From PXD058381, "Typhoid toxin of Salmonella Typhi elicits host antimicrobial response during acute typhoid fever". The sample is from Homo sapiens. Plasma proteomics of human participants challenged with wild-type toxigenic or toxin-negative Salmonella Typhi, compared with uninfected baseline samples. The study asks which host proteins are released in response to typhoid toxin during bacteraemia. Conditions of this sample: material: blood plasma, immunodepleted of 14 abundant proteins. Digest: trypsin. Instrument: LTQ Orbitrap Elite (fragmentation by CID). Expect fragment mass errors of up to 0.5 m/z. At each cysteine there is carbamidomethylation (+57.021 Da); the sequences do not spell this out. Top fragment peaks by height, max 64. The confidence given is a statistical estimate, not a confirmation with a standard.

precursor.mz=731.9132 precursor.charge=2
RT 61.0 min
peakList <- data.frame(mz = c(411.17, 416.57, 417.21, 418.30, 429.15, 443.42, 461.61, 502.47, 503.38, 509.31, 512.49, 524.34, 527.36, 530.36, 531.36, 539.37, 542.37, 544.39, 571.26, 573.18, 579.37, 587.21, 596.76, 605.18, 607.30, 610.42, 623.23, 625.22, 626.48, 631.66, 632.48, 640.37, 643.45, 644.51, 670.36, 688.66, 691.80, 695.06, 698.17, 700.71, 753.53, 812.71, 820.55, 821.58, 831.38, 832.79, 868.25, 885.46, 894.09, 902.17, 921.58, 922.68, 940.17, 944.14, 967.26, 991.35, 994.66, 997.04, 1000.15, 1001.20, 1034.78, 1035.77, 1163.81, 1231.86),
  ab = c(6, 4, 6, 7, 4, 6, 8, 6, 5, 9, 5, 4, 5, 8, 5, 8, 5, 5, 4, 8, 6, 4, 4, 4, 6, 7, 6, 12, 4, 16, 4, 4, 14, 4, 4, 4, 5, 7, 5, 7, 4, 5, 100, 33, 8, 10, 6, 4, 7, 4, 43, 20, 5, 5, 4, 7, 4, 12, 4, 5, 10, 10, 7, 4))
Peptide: SLVELTPIAAVHGR, near certain, 99%
Modifications: none | Molecular formula: C65H111N19O19 | Matched intensity: 46% | Backbone bonds with an ion: 7 of 13 | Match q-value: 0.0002 | Observed mass: 1461.812 Da | Residues the ladder does not order: S1-V3, P7-I8, A10-H12, G13-R14
Annotation: 524.34 b5-H2O; 539.37 y5; 542.37 b5; 610.42 y6; 643.45 b6; 644.51 b6 isotope; 820.55 y8; 821.58 y8 isotope; 921.58 y9; 922.68 y9 isotope; 1034.78 y10; 1163.81 y11; 1231.86 b12